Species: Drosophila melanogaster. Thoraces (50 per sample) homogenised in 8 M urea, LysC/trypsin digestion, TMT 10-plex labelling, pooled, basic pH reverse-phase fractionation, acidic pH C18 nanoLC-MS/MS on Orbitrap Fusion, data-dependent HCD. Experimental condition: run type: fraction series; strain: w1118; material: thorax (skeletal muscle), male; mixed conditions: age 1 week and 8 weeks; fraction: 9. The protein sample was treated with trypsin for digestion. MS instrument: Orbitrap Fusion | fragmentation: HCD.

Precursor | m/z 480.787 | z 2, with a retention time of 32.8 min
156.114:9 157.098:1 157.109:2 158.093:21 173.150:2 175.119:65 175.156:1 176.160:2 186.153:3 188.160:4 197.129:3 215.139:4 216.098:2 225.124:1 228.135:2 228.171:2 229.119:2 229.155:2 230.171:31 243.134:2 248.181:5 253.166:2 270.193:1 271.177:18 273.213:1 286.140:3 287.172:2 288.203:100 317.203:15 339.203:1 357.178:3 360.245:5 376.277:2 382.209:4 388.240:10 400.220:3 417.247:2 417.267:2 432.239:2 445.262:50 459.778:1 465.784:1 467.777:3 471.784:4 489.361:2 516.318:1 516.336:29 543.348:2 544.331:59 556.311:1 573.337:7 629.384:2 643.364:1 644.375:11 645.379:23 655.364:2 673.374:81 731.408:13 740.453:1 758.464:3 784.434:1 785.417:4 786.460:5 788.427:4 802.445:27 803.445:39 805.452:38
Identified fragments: 157.098 -> int(GV) | 157.109 -> y1-H2O | 158.093 -> y1-NH3 | 175.119 -> y1 | 215.139 -> int(EL-CO) | 225.124 -> int(EL-H2O) | 228.135 -> int(AGV) | 229.119 -> int(VE) | 230.171 -> tag ion | 243.134 -> int(EL) | 270.193 -> y2-H2O | 271.177 -> y2-NH3 | 286.140 -> int(GVE) | 287.172 -> y5²⁺ | 288.203 -> y2 | 317.203 -> b1 | 357.178 -> int(AGVE) | 360.245 -> a2 | 388.240 -> b2 | 400.220 -> y3-NH3 | 417.247 -> y3 | 417.267 -> a3 | 445.262 -> b3 | 471.784 -> parent-H2O²⁺ | 516.318 -> y4 | 516.336 -> a4 | 544.331 -> b4 | 556.311 -> y5-NH3 | 573.337 -> y5 | 644.375 -> y6 | 645.379 -> a5 | 655.364 -> b5-H2O | 673.374 -> b5 | 758.464 -> a6 | 786.460 -> b6
Best hit: [TMT6plex]-SAGVELR (0.99)
Formula: C38[13C]4H74N11[15N]O13 | Matched intensity: 75% | Cleavages seen: 6 of 6 | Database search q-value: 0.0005 | Precursor neutral mass: 959.559 Da | Residues the ladder does not order: none